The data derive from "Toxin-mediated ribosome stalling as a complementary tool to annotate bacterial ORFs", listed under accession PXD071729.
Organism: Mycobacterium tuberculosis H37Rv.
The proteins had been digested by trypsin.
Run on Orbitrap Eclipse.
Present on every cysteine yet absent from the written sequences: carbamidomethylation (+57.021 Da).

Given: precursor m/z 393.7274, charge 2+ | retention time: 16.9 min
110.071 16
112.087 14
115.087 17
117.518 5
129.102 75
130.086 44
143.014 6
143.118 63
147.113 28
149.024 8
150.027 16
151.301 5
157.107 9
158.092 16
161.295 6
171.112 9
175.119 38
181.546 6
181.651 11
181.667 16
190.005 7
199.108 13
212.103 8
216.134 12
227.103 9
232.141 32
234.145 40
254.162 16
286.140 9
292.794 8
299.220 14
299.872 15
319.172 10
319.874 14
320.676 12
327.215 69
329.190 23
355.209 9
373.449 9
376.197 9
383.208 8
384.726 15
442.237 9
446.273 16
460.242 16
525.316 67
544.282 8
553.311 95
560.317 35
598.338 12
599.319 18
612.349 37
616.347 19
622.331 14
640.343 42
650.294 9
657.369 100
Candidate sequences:
1. GIRPESK [90%]
Modified residues: none | Calculated mass: 785.4396 Da | Precursor error: +0.9 ppm | Share of listed intensity explained: 60% | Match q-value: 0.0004 | Protein: Polymerase/histidinol phosphatase N-terminal domain-containing protein (Rv3856c, P96221) | Organism: Mycobacterium tuberculosis | Residues whose order the peaks leave open: G1-I2, P4-E5
Assigned peaks:
* 147.113 = y(1)
* 234.145 = y(2)
* 460.242 = y(4)
* 616.347 = y(5)
* 171.112 = b(2)
* 327.215 = b(3)
* 553.311 = b(5)
* 640.343 = b(6)
* 320.676 = b(6)²⁺
* 129.102 = y(1)-H2O
* 130.086 = y(1)-NH3
* 216.134 = y(2)-H2O
* 442.237 = y(4)-H2O
* 598.338 = y(5)-H2O
* 599.319 = y(5)-NH3
* 622.331 = b(6)-H2O
* 143.118 = a(2)
* 299.220 = a(3)
* 525.316 = a(5)
* 612.349 = a(6)
* 384.726 = p-H2O²⁺
* 199.108 = internal PE-CO
* 227.103 = internal PE
* 254.162 = internal RP
* 112.087 = immonium R-NH3